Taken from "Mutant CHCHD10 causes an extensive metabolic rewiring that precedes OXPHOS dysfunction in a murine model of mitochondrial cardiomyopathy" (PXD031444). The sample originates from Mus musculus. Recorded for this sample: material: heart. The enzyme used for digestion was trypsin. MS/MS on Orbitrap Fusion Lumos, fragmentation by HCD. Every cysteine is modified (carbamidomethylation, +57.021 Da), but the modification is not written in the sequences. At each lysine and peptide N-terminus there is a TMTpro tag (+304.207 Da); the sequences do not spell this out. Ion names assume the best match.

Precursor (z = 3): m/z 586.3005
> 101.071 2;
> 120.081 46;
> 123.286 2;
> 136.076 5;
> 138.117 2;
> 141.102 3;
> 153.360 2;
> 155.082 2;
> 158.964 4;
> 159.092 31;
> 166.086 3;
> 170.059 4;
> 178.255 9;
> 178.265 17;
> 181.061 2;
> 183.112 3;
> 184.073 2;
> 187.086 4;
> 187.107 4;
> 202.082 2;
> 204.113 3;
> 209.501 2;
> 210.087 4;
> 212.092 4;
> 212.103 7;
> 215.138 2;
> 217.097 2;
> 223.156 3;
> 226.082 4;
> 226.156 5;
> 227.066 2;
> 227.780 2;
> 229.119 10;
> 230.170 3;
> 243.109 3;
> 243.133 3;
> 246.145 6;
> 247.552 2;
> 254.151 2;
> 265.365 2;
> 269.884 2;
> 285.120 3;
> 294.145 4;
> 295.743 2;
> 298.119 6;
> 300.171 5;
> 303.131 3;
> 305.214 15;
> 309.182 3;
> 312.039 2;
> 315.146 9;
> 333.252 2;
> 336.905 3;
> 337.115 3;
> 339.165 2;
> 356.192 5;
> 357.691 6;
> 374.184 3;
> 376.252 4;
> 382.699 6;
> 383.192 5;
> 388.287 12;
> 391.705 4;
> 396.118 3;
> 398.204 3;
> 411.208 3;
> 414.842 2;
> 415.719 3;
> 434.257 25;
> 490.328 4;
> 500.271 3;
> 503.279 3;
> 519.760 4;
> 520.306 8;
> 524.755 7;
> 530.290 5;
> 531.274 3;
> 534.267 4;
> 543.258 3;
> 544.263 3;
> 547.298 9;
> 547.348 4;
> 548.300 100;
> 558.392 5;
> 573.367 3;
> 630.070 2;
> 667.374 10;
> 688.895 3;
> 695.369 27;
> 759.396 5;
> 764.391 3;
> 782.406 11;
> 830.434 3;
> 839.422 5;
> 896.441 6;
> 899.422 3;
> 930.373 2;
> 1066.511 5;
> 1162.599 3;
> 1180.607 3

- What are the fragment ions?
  {"246.145": "y2 +NI", "434.257": "b1 +E", "548.300": "b2 +N", "695.369": "b3 +F", "782.406": "b4 +S", "839.422": "b5 +G", "896.441": "b6 +G", "229.119": "y2-NH3", "356.192": "y3-H2O", "543.258": "y4-NH3", "530.290": "b2-H2O", "531.274": "b2-NH3", "764.391": "b4-H2O", "1066.511": "b8-H2O", "520.306": "a2", "667.374": "a3", "184.073": "internal-SGG-H2O", "202.082": "internal-SGG", "243.109": "internal-QN", "300.171": "internal-LW", "303.131": "internal-SGGT", "315.146": "internal-WQ", "101.071": "imm. Q", "120.081": "imm. F", "159.092": "imm. W", "305.214": "intact tag"}

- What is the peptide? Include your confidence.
  * ENFSGGTSLWQNI, very strong, 99%

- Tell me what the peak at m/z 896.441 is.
  What appears at m/z 896.441 is b6, namely the first 6 residues (ENFSGG), charge 1+.

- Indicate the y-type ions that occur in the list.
  y2.

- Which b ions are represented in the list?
  b1, b2, b3, b4, b5 and b6.

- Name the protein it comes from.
  Calcium/calmodulin-dependent protein kinase type II subunit delta (Camk2d, Q6PHZ2), residues 487 to 499.